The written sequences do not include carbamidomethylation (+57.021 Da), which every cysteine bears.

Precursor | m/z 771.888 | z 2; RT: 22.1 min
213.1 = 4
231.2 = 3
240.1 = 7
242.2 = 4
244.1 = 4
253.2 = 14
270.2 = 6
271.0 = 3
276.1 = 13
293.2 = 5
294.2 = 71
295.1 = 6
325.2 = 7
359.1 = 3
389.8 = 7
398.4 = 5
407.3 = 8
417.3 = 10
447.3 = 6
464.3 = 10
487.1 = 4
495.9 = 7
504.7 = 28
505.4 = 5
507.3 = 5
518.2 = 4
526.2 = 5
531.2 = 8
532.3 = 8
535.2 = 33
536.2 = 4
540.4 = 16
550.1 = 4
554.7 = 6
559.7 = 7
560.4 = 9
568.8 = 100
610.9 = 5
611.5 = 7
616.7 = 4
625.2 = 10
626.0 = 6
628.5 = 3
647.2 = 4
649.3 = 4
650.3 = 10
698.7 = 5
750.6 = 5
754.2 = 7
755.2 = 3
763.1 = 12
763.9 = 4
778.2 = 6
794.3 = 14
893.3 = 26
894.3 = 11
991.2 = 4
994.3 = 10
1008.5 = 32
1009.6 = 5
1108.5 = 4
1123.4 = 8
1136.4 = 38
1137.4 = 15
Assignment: IRQHNEDDAGIFK
Probability correct: 99%
PTMs: none | Formula: C66H103N21O22 | Theoretical neutral mass: 1541.7587 Da | Bonds covered: 8 of 12 | Species: Bacillus subtilis | Precursor neutral mass: 1541.761 Da | Order not shown by the fragments: I1-R2, Q3-H4, D8-A9, F12-K13
Peaks accounted for:
242.2,a2
253.2,b2-NH3
270.2,b2
276.1,y2-H2O
294.2,y2
407.3,y3
464.3,y4
504.7,y9++ or b8++
507.3,a4
535.2,y5 or b4
540.4,b9++
568.8,b10++
625.2,b11++
649.3,b5
650.3,y6
763.1,precursor-H2O++
778.2,b6
893.3,b7
894.3,y8
1008.5,y9
1009.6,y9 iso1
1108.5,a10
1136.4,b10
1137.4,b10 iso1

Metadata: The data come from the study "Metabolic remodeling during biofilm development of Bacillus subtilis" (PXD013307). The biological source of the sample is Bacillus subtilis subsp. subtilis NCIB 3610 = ATCC 6051 = DSM 10. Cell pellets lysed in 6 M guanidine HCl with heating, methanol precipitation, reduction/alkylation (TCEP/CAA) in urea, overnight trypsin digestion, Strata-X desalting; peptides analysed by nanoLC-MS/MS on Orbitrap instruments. The sample: strain: NCIB 3610; material: pellicle biofilm cells; time: 32 h. Digestion was done with trypsin. Fragmentation mode: HCD. Fragment masses are of low resolution, good to about 0.5 m/z.